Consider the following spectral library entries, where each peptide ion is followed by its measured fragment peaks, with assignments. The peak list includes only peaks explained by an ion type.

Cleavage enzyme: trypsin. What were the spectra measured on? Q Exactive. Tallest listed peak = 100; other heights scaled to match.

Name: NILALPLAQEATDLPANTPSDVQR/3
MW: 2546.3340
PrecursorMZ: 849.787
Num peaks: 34
141.1022 16 internal PA-CO
169.0970 14 internal PA
175.1190 16 y1
183.1492 21 internal LP-CO
185.1284 10 internal LA
200.1035 8 internal AQ
200.1393 85 a2
211.1441 21 internal LP
228.1342 71 b2
258.1079 8 internal QE
282.1811 20 internal ALP
283.1402 14 internal PAN
313.2237 6 a3
329.1456 10 internal AQE
341.2185 59 b3
384.1881 9 internal PANT
395.2288 7 b4-NH3
402.2461 40 y3
410.2392 21 internal PLAQ
412.2554 63 b4
525.3391 14 b5
539.2814 20 internal PLAQE
542.7729 9 y10²⁺
604.3012 8 y5
610.3193 13 internal PLAQEA
701.3569 79 y6
802.3973 17 y7
899.4258 7 y8-NH3
916.4445 24 y8
987.4847 15 y9
1066.5280 15 y10-H2O
1067.5197 17 y10-NH3
1084.5378 100 y10
1197.6266 12 y11
Match confidence: 0.99